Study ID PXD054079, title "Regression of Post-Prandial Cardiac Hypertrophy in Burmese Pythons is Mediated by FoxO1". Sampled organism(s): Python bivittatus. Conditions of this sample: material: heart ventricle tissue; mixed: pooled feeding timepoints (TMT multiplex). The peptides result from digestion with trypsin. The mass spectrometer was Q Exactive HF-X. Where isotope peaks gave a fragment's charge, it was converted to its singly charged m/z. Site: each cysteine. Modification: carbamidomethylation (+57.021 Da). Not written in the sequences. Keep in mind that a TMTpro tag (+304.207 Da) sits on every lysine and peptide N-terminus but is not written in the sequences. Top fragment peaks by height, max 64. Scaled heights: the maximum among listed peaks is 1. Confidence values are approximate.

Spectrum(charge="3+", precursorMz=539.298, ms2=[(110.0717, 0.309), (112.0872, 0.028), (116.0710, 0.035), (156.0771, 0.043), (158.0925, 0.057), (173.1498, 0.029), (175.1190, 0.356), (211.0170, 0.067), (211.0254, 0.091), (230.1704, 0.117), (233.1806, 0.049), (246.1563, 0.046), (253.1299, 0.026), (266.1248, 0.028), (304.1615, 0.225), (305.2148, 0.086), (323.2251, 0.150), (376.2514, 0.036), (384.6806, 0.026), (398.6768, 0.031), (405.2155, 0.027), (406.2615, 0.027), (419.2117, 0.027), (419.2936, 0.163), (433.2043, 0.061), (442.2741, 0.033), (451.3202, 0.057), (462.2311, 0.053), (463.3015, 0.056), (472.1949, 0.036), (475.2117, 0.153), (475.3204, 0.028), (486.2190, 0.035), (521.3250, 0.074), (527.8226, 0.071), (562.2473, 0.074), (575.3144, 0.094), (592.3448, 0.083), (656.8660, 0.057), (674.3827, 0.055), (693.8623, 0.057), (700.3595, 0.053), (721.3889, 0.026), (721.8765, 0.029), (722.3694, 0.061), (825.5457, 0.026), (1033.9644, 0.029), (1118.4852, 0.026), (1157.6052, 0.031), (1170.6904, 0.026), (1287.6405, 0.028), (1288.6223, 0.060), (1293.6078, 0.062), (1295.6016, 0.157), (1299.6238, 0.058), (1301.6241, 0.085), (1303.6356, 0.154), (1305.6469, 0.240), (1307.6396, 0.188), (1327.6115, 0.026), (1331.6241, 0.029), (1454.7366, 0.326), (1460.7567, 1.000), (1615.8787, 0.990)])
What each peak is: y1 +R = 175.1190, y2 +E = 304.1615, y3 +E = 433.2043, y4 +E = 562.2473, b1 +T = 406.2615, b3++ +SK = 463.3015, b4++ +E = 527.8226, b5++ +E = 592.3448, b6++ +E = 656.8660, b7++ +E = 721.3889, y1-NH3 = 158.0925, precursor = 1615.8787, R-NH3 immonium = 112.0872, whole tag = 305.2148
Rank 1: TSKEEEER (prob. 99%)
Monoisotopic mass: 1614.8710 Da; Bonds covered: 6 of 7; Protein match: Sodium/calcium exchanger 1 isoform X1 (LOC103058548, A0A9F2R3S3); Specificity: one end was not made by the enzyme; Order taken from the database: S2-K3